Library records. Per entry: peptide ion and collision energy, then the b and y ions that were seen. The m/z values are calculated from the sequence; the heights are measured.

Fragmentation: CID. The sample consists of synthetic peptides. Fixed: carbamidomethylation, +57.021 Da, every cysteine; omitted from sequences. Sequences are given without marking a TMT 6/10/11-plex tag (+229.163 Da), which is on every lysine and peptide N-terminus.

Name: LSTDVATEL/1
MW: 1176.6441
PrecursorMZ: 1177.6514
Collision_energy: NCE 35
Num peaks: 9
343.254 3 b1
430.286 4 b2
531.334 5 b3
646.361 100 b4
647.325 4 y6
745.429 47 b5
816.466 52 b6
917.514 27 b7
1046.557 62 b8

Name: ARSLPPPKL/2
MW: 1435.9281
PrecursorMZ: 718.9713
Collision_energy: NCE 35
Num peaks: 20
301.207 4 b1
329.216 1 b4++
377.742 1 b5++
390.763 2 y5++
426.269 3 b6++
457.308 11 b2
474.795 5 b7++
489.360 3 y2
544.340 8 b3
568.871 6 y8++
586.413 21 y3
653.424 77 b8++
657.424 45 b4
683.465 36 y4
754.477 6 b5
780.518 100 y5
851.530 3 b6
893.602 11 y6
948.583 1 b7
980.634 8 y7

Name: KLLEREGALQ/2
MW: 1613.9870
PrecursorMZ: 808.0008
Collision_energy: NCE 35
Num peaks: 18
514.790 11 y9++
549.874 12 b5++
587.428 28 b1
614.395 43 b6++
642.906 14 b7++
673.363 25 y6
678.424 38 b8++
700.512 14 b2
734.966 100 b9++
813.596 5 b3
915.489 13 y8
942.639 20 b4
1028.573 21 y9
1098.740 2 b5
1227.782 3 b6
1284.804 3 b7
1355.841 4 b8
1468.925 4 b9

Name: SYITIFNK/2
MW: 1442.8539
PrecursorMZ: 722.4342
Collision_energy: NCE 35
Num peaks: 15
317.202 23 b1
375.739 1 y4++
376.276 26 y1
480.266 57 b2
490.319 40 y2
593.350 69 b3
637.387 98 y3
694.397 56 b4
750.471 40 y4
807.481 48 b5
851.519 100 y5
954.550 29 b6
964.603 39 y6
1068.593 18 b7
1127.666 24 y7

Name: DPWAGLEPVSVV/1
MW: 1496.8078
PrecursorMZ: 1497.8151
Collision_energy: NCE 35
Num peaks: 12
500.308 1 y5
628.329 12 b3
699.366 24 b4
756.388 25 b5
869.472 36 b6
870.493 4 y9
998.514 100 b7
1095.567 9 b8
1153.625 21 y11
1194.636 25 b9
1281.668 14 b10
1380.736 21 b11

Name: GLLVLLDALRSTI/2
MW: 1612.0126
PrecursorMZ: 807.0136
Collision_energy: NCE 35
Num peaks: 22
287.192 6 b1
400.276 20 b2
476.283 4 y4
513.360 35 b3
589.367 2 y5
607.379 1 y11++
612.428 43 b4
647.426 27 b10++
660.404 100 y6
690.942 11 b11++
725.512 32 b5
741.466 21 b12++
775.431 17 y7
838.596 14 b6
888.515 15 y8
953.623 81 b7
1001.599 26 y9
1024.660 10 b8
1100.667 20 y10
1137.745 5 b9
1213.751 13 y11
1326.836 4 y12

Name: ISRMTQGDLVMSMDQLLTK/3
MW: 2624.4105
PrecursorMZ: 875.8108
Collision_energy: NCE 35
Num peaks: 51
343.254 5 b1
359.218 2 b4++
376.276 28 y1
409.741 1 b5++
416.279 2 y5++
430.286 2 b2
473.771 3 b6++
473.792 2 y6++
477.323 43 y2
502.281 2 b7++
539.312 1 y7++
559.795 87 b8++
582.828 2 y8++
586.387 3 b3
590.407 60 y3
616.337 24 b9++
648.349 3 y9++
665.871 49 b10++
697.883 2 y10++
703.492 27 y4
717.428 9 b4
731.391 39 b11++
754.425 2 y11++
774.907 25 b12++
811.938 9 y12++
818.476 7 b5
831.550 63 y5
840.449 16 y13++
897.941 100 b14++
904.478 2 y14++
946.577 26 y6
955.002 1 y15++
961.970 97 b15++
1003.556 3 b7
1018.512 96 b16++
1020.522 2 y16++
1075.054 53 b17++
1077.618 17 y7
1118.583 10 b8
1125.578 22 b18++
1142.089 4 y18++
1164.650 19 y8
1231.667 6 b9
1295.690 12 y9
1330.735 10 b10
1394.758 2 y10
1461.776 6 b11
1507.843 9 y11
1548.807 2 b12
1679.891 1 y13
1794.875 1 b14

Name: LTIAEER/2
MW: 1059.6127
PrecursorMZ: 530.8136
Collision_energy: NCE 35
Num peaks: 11
175.119 15 y1
304.162 68 y2
343.254 8 b1
444.302 9 b2
504.241 3 y4
557.386 13 b3
617.325 4 y5
628.423 25 b4
718.373 16 y6
757.466 100 b5
886.508 22 b6

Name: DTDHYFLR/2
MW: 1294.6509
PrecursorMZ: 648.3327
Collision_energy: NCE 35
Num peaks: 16
288.203 1 y2
345.197 7 b1
349.669 6 b4++
431.201 13 b5++
435.271 3 y3
446.245 3 b2
504.735 10 b6++
561.272 100 b3
598.335 4 y4
698.331 7 b4
735.394 98 y5
850.421 3 y6
861.394 6 b5
951.468 9 y7
1008.462 7 b6
1121.547 11 b7

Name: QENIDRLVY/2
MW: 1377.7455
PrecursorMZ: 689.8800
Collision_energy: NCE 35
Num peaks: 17
281.150 2 y2
358.229 13 b1
487.271 22 b2
493.267 70 b6++
549.809 33 b7++
550.335 100 y4
599.343 85 b8++
601.314 18 b3
665.362 4 y5
714.398 19 b4
778.446 5 y6
829.425 92 b5
892.489 25 y7
985.526 1 b6
1021.531 16 y8
1098.610 2 b7
1197.679 2 b8